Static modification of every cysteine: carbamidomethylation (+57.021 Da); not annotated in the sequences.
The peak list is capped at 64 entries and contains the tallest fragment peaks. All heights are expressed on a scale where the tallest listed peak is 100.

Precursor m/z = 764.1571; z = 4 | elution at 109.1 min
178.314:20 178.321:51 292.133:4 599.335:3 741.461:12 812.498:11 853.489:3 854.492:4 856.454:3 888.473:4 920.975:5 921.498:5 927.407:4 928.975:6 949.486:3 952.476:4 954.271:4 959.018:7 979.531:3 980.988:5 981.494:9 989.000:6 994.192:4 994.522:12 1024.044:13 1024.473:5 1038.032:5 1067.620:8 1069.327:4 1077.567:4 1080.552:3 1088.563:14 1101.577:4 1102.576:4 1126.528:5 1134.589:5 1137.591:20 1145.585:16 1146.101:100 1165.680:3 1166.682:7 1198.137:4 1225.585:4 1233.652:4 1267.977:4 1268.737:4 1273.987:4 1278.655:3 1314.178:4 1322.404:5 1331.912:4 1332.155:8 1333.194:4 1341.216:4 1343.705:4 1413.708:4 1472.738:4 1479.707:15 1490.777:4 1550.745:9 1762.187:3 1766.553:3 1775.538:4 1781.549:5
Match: GQPKAAPSVTLFPPSSEELQANKATLVCL
Assignment confidence: 99%
PTMs: only the fixed ones; Elemental formula: C135H221N35O43S; Calculated monoisotopic mass: 3052.5903 Da; Mass error: +2.9 ppm; Explained intensity: 18%; Cleavages seen: 13 of 28; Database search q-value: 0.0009; Precursor neutral mass: 3052.599 Da; Order not fixed by the main ion series: Q2-K4, A6-V9, T10-L11, P13-E17, Q20-K23, T25-L26, C28-L29
Peaks accounted for: y2 (292.13); y17²⁺ (928.98); z10 (1101.58); z12 (1343.71); z24²⁺ (1278.66); z25²⁺ (1314.18); z28²⁺ (1490.78); z28³⁺ (994.19); b12²⁺ (599.34); b26³⁺ (888.47); b27³⁺ (921.50); c9 (853.49); c11 (1067.62); c17²⁺ (856.45); c18²⁺ (920.98); c23²⁺ (1198.14); c24²⁺ (1233.65); c9 isotope (854.49); z28³⁺ isotope (994.52); z10 isotope (1102.58)

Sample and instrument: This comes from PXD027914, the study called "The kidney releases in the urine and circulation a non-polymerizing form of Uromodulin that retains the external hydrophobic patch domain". Sample: Homo sapiens. Experimental condition: method: Orbitrap Fusion Lumos, chymotrypsin digest, EThcD. Protease: chymotrypsin. The method of fragmentation was EThcD.